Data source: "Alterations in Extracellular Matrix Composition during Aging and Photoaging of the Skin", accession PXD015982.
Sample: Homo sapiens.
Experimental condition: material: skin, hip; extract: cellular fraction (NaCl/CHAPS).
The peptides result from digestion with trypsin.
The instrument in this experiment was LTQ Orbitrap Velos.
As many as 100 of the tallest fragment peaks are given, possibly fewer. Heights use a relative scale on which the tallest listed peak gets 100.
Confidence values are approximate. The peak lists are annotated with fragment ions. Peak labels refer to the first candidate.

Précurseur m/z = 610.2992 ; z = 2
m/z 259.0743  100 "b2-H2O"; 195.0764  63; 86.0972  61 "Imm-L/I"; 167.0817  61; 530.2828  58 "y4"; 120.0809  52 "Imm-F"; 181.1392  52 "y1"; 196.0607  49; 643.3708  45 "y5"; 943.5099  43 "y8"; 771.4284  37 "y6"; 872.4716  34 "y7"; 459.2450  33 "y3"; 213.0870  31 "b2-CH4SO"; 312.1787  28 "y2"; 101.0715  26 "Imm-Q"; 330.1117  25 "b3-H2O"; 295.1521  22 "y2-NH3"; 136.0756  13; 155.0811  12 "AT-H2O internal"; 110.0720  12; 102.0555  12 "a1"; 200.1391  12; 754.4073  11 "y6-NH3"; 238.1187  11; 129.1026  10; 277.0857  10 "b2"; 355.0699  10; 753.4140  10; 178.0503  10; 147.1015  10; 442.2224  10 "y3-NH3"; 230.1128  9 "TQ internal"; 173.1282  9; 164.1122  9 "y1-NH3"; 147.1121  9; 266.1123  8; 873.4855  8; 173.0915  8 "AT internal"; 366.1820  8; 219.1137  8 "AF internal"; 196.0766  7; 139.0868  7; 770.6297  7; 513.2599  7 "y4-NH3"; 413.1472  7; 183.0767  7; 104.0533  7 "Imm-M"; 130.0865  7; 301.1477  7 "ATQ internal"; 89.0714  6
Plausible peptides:
#1 EM(ox)ATQLAFMR(+6) (near certain)
Chemical formula: C45[13C]6H84N14O16S2
Matched intensity: 68%
Bond coverage: 8 of 9
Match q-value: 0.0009
Order not shown by the fragments: E1-M2